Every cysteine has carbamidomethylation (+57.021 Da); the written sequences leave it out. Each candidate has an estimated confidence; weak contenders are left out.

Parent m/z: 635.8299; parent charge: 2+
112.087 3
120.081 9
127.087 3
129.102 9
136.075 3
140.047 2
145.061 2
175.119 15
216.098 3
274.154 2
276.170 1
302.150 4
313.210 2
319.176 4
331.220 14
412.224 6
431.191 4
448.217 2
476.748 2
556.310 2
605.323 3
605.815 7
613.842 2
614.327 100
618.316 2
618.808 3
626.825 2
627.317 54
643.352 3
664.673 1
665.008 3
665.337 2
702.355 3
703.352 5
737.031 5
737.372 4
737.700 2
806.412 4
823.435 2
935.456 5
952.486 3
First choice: [Carbamyl]-FKEYSIERR - 85%
Modifications: carbamylation on the N-terminus
Chemical formula: C56H87N17O17
Precursor error: -1.1 ppm
Matched intensity: 46%
Bond coverage: 4 of 8
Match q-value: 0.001
Protein: Vitellogenin (NEMVEDRAFT_v1g205229, A7S177)
Position in protein: 1042-1050
Organism: Nematostella vectensis
Observed mass: 1269.645 Da
Order not fixed by the main ion series: F1-K2, Y4-E7
Annotation: 175.119: y1 | 331.220: y2 | 823.435: y6 | 412.224: y6(2+) | 952.486: y7 | 476.748: y7(2+) | 319.176: b2 | 448.217: b3 | 313.210: y2-H2O | 643.352: y5-NH3 | 806.412: y6-NH3 | 935.456: y7-NH3 | 302.150: b2-NH3 | 431.191: b3-NH3 | 626.825: parent-H2O(2+) | 627.317: parent-NH3(2+) | 112.087: imm R-NH3 | 120.081: imm F | 136.075: imm Y

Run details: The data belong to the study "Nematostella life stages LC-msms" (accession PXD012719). Taxonomy: Nematostella vectensis. Digestion protease: trypsin. The spectra come from Q Exactive, and fragmentation was by HCD.